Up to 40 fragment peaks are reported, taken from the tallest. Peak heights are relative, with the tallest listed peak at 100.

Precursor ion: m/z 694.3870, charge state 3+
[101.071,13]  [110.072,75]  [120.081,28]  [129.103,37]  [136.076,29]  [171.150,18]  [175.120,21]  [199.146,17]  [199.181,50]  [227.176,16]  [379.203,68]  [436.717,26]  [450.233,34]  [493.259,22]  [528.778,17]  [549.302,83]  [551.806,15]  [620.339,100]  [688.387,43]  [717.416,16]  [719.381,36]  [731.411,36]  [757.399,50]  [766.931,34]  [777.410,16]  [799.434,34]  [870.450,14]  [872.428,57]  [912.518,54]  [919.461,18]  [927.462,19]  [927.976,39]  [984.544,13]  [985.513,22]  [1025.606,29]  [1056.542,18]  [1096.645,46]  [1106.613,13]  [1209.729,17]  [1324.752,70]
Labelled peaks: 175.120 [y1]; 450.233 [y4]; 549.302 [y5]; 620.339 [y6]; 757.399 [y7]; 379.203 [y7^2]; 872.428 [y8]; 436.717 [y8^2]; 985.513 [y9]; 493.259 [y9^2]; 1056.542 [y10]; 528.778 [y10^2]; 227.176 [b2]; 799.434 [b7]; 912.518 [b8]; 1025.606 [b9]; 1096.645 [b10]; 1209.729 [b11]; 1324.752 [b12]; 731.411 [b13^2]; 766.931 [b14^2]; 199.181 [a2]; 688.387 [p-18^3]; 110.072 [imm H]
Ranking:
* LLTAREDLLALDHAVSTSR | 99%
Molecular formula: C89H153N27O30
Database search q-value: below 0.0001
Organism: Nitratidesulfovibrio vulgaris
Residues the ladder does not order: T3-D7, S16-S18

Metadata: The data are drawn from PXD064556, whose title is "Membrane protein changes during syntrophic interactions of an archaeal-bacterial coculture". The study covers Nitratidesulfovibrio vulgaris str. Hildenborough and Methanococcus maripaludis S2. Experimental condition: material: whole cells; medium: CCMA medium, anaerobic, 37 °C; time: stationary phase. Protease: trypsin. Spectra were recorded on Orbitrap Exploris 480 using HCD fragmentation.